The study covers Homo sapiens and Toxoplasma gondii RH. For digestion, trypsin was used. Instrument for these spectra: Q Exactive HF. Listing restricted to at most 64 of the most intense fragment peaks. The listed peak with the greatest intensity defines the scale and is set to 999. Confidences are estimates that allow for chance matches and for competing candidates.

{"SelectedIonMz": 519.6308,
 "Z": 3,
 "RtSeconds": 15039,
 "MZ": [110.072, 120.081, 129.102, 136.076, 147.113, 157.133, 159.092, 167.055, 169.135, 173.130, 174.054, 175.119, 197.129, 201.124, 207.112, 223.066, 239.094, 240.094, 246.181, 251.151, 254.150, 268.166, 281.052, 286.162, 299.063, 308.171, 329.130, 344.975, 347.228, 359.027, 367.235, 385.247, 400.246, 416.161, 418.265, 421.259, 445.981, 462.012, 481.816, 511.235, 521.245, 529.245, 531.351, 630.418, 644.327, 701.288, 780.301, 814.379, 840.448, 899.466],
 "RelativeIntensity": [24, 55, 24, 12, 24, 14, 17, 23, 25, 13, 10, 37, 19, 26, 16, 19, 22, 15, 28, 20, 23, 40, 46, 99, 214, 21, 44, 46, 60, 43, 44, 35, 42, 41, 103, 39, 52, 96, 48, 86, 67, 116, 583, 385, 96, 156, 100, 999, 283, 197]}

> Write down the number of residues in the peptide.
The peptide is 15 residues long.

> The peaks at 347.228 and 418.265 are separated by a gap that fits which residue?
Gap 71.037: alanine (A), residue mass 71.037.

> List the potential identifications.
1. LPAC(cam)SLGDLVLATVK [99%]

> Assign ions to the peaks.
129.102  y1-H2O
147.113  y1
201.124  y4-NH3++
246.181  y2
329.130  internal PAC(cam)
347.228  y3
385.247  internal VLAT
416.161  internal PAC(cam)S
418.265  y4
421.259  y8-NH3++
511.235  b5-H2O
529.245  b5
531.351  y5
630.418  y6
814.379  b8

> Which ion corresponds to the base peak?
The ion observed at m/z 814.379 is b8. It represents the first 8 residues (LPACSLGD), charge 1+.

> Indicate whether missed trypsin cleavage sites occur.
None.